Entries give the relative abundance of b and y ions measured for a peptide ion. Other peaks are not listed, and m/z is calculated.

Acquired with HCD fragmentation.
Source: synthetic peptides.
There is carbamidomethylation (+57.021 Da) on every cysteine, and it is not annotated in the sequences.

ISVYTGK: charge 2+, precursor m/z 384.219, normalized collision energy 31
147.113 8 y1+
201.123 16 b2+
204.134 31 y2+
284.160 1 y5++
305.182 59 y3+
468.245 46 y4+
567.314 33 y5+
654.346 100 y6+

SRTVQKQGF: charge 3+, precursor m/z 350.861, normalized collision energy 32
166.086 53 y1+
223.108 12 y2+
240.134 43 y4++
244.140 70 b2+
345.188 100 b3+
351.166 18 y3+
443.249 4 b8++
444.257 40 b4+
479.261 25 y4+
572.315 31 b5+
607.320 4 y5+
700.410 6 b6+

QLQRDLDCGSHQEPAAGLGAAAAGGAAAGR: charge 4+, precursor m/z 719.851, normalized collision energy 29
175.119 2 y1+
232.140 4 y2+
242.150 2 b2+
303.178 7 y3+
374.215 10 y4+
445.252 7 y5+
502.273 31 y6+
515.243 4 b8++
559.295 100 y7+
571.307 2 y15++
579.265 3 b15+++
602.944 9 b16+++
621.952 22 b17+++
630.332 64 y8+
659.646 15 b18+++
678.653 68 b19+++
701.369 39 y9+
702.332 34 b20+++
726.012 12 b21+++
749.691 3 b22+++
772.406 15 y10+
784.350 15 b13++
868.394 11 b15++
900.465 8 y12+
903.913 21 b16++
932.424 89 b17++
988.966 13 b18++
1017.477 35 b19++
1029.478 6 b8+
1052.995 20 b20++
1088.514 8 b21++
1567.692 2 b13+

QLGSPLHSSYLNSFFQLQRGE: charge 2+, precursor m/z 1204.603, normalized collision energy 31
242.150 13 b2+
361.183 26 y3+
386.203 16 b4+
483.256 7 b5+
489.242 30 y4+
596.340 9 b6+
602.326 36 y5+
730.384 31 y6+
733.399 23 b7+
820.431 12 b8+
877.453 31 y7+
906.937 65 y15++
1012.005 64 y17++
1024.515 24 b18++
1024.521 24 y8+
1055.521 13 y18++
1070.526 6 b10+
1084.032 34 y19++
1102.566 3 b19++
1111.553 39 y9+
1131.077 2 b20++
1140.574 12 y20++
1183.611 8 b11+
1225.596 57 y10+
1338.680 41 y11+
1501.743 27 y12+
1588.775 49 y13+
1675.807 100 y14+
1806.881 3 b16+
1812.866 45 y15+
1925.950 6 y16+

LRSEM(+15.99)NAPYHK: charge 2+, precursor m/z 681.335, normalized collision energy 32
147.113 9 y1+
284.172 58 y2+
409.695 18 b7++
486.267 7 b4+
544.288 36 y4+
608.282 26 b10++
747.345 7 b6+
818.383 58 b7+
1078.499 100 b9+
1215.557 8 b10+

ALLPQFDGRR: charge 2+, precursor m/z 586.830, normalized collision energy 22
175.119 20 y1+
185.128 22 b2+
298.213 15 b3+
388.242 59 y3+
438.228 100 y7++
494.770 26 y8++
503.268 3 y4+
785.419 23 b7+
998.542 10 b9+

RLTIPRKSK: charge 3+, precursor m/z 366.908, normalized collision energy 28
147.113 12 y1+
270.192 13 b2+
308.200 12 y5++
362.240 6 y3+
369.243 15 b6++
371.240 100 b3+
433.290 68 b7++
476.806 28 b8++
484.324 21 b4+
615.394 55 y5+
829.525 7 y7+

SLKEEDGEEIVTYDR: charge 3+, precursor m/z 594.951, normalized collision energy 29
175.119 16 y1+
201.123 8 b2+
277.632 2 y4++
290.146 2 y2+
327.166 3 y5++
444.701 6 b8++
453.209 30 y3+
509.222 16 b9++
554.257 100 y4+
565.764 2 b10++
587.304 3 b5+
653.325 96 y5+
702.330 9 b6+
759.352 6 b7+
766.409 20 y6+
888.395 17 b8+
895.452 10 y7+
1017.437 59 b9+
1130.521 14 b10+

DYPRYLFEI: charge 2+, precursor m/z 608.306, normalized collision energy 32
132.102 64 y1+
279.098 13 b2+
695.315 14 b5+
808.399 50 b6+
840.461 16 y6+
937.514 100 y7+
955.467 65 b7+
1084.510 72 b8+

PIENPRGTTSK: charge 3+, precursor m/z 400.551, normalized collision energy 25
147.113 12 y1+
211.144 9 b2+
234.145 5 y2+
340.187 4 b3+
373.711 6 y7++
430.733 9 y8++
495.254 100 y9++
527.270 8 b10++
551.796 92 y10++

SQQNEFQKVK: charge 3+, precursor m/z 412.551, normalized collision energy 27
147.113 61 y1+
216.098 100 b2+
246.181 37 y2+
251.671 3 y4++
325.205 24 y5++
344.156 8 b3+
374.276 38 y3+
389.727 8 y6++
446.748 45 y7++
458.199 12 b4+
502.335 42 y4+
510.777 84 y8++
574.807 12 y9++
587.242 21 b5+
649.403 55 y5+
734.310 2 b6+
778.446 21 y6+
862.369 1 b7+
892.489 16 y7+

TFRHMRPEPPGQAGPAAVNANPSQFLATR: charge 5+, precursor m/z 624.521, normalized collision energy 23
175.119 2 y1+
230.648 1 y4++
276.167 3 y2+
304.182 1 y5++
347.204 9 y3+
384.863 2 b9+++
436.221 1 b11+++
460.253 21 y8++
478.907 14 b12+++
502.586 13 b13+++
517.275 2 y9++
521.593 14 b14+++
528.264 3 b8++
553.944 5 b15+++
576.790 2 b9++
577.623 9 b16+++
601.302 14 b17+++
607.356 17 y5+
609.815 2 y11++
625.317 100 b10++
634.325 4 b18+++
653.827 10 b11++
659.349 2 y12++
672.339 4 b19+++
696.018 15 b20+++
717.857 27 b12++
730.386 1 y14++
734.032 3 b21+++
735.415 18 y6+
753.375 14 b13++
766.383 2 b22+++
778.913 12 y15++
781.886 44 b14++
807.423 3 y16++
822.447 5 y7+
865.931 4 b16++
901.449 10 b17++
919.500 21 y8+
950.984 4 b18++
1033.542 2 y9+
1043.524 1 b20++
1100.545 1 b21++
1218.623 1 y11+